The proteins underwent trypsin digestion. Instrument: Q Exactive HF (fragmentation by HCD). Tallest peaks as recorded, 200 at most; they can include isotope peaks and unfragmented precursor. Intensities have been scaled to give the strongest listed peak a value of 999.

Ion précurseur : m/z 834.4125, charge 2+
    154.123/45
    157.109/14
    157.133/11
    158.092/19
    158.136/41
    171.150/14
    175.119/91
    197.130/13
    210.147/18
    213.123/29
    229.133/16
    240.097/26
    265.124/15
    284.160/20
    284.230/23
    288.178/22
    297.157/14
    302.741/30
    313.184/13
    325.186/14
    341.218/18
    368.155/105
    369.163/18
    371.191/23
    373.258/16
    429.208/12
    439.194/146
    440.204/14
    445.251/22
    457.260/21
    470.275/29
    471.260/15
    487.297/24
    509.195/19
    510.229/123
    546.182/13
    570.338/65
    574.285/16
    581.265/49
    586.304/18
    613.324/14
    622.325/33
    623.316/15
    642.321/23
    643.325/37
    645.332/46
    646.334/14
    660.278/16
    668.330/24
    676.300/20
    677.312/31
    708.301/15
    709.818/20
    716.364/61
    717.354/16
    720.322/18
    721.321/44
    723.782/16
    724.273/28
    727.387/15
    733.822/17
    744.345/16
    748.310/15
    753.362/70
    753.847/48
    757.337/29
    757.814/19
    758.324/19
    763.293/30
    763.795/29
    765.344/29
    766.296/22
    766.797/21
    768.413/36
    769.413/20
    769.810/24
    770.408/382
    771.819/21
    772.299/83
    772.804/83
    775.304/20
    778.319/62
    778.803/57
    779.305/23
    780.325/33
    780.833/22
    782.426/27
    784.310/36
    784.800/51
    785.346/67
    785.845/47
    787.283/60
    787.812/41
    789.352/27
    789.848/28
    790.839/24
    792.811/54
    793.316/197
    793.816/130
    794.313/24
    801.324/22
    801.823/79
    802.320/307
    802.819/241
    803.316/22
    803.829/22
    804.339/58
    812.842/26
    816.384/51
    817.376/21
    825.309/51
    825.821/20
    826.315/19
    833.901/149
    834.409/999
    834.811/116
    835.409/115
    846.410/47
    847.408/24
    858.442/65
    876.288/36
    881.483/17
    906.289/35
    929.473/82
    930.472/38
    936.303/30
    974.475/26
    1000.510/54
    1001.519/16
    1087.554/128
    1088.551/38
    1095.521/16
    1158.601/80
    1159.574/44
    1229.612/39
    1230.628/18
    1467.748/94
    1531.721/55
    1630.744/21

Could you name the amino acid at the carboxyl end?
R (arginine).

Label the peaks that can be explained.
y1+ 175.119
y4+ 445.251
y5+ 574.285
y6+ 645.332
y7+ 716.364
y9+ 858.442
y10+ 929.473
y11+ 1000.510
y12+ 1087.554
y13+ 1158.601
y14+ 1229.612
b2+ 240.097
b3+ 368.155
b4+ 439.194
b5+ 510.229
b6+ 581.265
y1-H2O+ 157.109
y1-NH3+ 158.092
y2-NH3+ 229.133
y15-NH3++ 642.321
b8-H2O+ 721.321
precursor++ 834.409
y6+ 13C 646.334
y10+ 13C 930.472
y11+ 13C 1001.519
y12+ 13C 1088.551

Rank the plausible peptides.
[-17.0265]-QQQAAASAAAAAAEAQAR
Posterior probability: 0.99
Runners-up: none

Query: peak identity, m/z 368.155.
Ion: b3+. m/z: 368.155. Corresponds to the first 3 residues (QQQ), charge 1+.